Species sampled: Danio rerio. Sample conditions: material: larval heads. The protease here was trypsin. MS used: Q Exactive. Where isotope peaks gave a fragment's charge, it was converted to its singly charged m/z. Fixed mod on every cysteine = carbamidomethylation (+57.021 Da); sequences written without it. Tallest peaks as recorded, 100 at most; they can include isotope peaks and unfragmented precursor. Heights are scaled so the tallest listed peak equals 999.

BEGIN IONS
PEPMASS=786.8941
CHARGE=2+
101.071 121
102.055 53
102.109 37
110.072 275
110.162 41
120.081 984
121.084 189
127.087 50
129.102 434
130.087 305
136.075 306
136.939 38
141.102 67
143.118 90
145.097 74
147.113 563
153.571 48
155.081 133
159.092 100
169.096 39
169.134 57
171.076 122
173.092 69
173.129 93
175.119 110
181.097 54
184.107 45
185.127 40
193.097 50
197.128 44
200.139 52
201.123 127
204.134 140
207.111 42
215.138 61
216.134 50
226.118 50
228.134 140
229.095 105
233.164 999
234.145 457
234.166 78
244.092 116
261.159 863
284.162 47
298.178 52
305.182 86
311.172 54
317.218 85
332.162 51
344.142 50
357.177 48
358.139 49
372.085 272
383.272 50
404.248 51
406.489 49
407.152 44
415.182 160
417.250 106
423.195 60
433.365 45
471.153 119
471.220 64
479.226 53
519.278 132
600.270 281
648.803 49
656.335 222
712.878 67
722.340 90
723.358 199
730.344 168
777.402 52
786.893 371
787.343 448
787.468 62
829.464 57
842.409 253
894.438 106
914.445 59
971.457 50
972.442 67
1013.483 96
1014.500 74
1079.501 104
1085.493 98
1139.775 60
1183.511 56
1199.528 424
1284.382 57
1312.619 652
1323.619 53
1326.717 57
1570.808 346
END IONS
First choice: IFINNEWHDAVSK - 0.99
Matched intensity: 59%
Bond coverage: 11 of 12
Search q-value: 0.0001
Observed mass: 1571.774 Da
Residues whose order the peaks leave open: A10-V11
Assigned peaks: 102.06 -> imm(E), 110.07 -> imm(H), 120.08 -> imm(F), 121.08 -> imm(F) iso1, 129.10 -> y1-H2O, 130.09 -> y1-NH3, 147.11 -> y1, 159.09 -> imm(W), 200.14 -> internal-IN-CO, 216.13 -> y2-H2O, 228.13 -> internal-IN, 233.16 -> a2, 234.15 -> y2, 234.17 -> a2 iso1, 244.09 -> internal-NE, 261.16 -> b2, 404.25 -> y4, 423.20 -> internal-HDAV, 471.22 -> internal-INNE, 519.28 -> y5, 600.27 -> y10²⁺, 656.34 -> y6, 730.34 -> y12²⁺, 786.89 -> prec²⁺, 842.41 -> y7, 971.46 -> y8, 1085.49 -> y9, 1199.53 -> y10, 1312.62 -> y11